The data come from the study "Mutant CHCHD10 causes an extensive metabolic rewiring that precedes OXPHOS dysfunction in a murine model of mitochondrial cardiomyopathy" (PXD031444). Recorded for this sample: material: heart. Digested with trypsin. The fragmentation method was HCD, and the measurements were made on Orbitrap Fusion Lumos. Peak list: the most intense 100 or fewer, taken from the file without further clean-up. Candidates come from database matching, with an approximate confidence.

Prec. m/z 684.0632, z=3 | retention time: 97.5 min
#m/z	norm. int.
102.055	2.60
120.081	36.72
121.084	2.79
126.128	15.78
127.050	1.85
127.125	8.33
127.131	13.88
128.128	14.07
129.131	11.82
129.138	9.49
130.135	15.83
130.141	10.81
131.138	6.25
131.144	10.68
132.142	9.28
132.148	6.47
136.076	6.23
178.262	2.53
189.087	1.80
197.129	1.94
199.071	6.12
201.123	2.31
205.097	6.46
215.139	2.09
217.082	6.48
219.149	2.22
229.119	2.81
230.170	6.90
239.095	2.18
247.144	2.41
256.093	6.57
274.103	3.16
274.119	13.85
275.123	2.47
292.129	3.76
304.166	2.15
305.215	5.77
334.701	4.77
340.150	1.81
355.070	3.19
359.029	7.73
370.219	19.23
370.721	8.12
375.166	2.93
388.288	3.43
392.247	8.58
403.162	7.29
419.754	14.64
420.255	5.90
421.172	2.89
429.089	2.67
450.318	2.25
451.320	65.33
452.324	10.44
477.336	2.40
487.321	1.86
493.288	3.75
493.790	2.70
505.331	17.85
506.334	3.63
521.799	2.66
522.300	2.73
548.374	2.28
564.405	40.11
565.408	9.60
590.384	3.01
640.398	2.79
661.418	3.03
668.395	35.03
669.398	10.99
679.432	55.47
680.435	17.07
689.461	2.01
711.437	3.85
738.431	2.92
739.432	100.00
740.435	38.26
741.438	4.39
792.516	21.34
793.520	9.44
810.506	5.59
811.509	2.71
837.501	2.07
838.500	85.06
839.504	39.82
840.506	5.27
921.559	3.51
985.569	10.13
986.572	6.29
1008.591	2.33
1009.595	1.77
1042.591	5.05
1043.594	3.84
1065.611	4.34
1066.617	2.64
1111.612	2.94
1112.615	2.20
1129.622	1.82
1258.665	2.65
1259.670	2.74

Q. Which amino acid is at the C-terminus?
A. K, lysine.

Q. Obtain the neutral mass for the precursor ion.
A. Take the m/z, subtract 1.00728, multiply what remains by 3, and you get 2049.168 Da.

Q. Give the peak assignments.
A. 451.320 y(1) +K[TMTpro]; 564.405 y(2) +L; 679.432 y(3) +D; 792.516 y(4) +I; 921.559 y(5) +E; 1008.591 y(6) +S; 1065.611 y(7) +G; 392.247 b(1) +[TMTpro]-S; 505.331 b(2) +I; 668.395 b(3) +Y; 739.432 b(4) +A; 838.500 b(5) +V; 985.569 b(6) +F; 1042.591 b(7) +G; 1129.622 b(8) +S; 1258.665 b(9) +E; 661.418 y(3)-H2O; 487.321 b(2)-H2O; 1111.612 b(8)-H2O; 477.336 a(2); 640.398 a(3); 711.437 a(4); 810.506 a(5); 189.087 SE-CO internal; 199.071 SE-H2O internal; 201.123 ID-CO internal; 205.097 FG internal; 217.082 SE internal; 219.149 VF-CO internal; 229.119 ID internal; 247.144 VF internal; 256.093 GSE-H2O internal; 274.103 GSE internal; 274.119 FGS-H2O internal; 292.129 FGS internal; 304.166 VFG internal; 421.172 FGSE internal; 102.055 E immonium; 120.081 F immonium; 136.076 Y immonium; 305.215 cleaved tag; 126.128 reporter ion; 127.125 reporter ion; 127.131 reporter ion; 128.128 reporter ion; 129.131 reporter ion; 129.138 reporter ion; 130.135 reporter ion; 130.141 reporter ion; 131.138 reporter ion; 131.144 reporter ion; 132.142 reporter ion; 132.148 reporter ion; 121.084 F immonium 13C; 275.123 FGS-H2O internal 13C; 452.324 y(1) 13C; 506.334 b(2) 13C; 565.408 y(2) 13C; 669.398 b(3) 13C; 680.435 y(3) 13C; 740.435 b(4) 13C; 741.438 b(4) 13C2; 793.520 y(4) 13C; 811.509 a(5) 13C; 839.504 b(5) 13C; 840.506 b(5) 13C2; 986.572 b(6) 13C; 1009.595 y(6) 13C; 1043.594 b(7) 13C; 1066.617 y(7) 13C; 1112.615 b(8)-H2O 13C; 1259.670 b(9) 13C

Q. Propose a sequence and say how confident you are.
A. [TMTpro]-SIYAVFGSEIDLK[TMTpro] (0.99)

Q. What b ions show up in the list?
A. b1, b2, b3, b4, b5, b6, b7, b8 and b9.

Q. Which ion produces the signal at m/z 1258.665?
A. m/z 1258.665, ion b(9), the first 9 residues (SIYAVFGSE), charge 1+.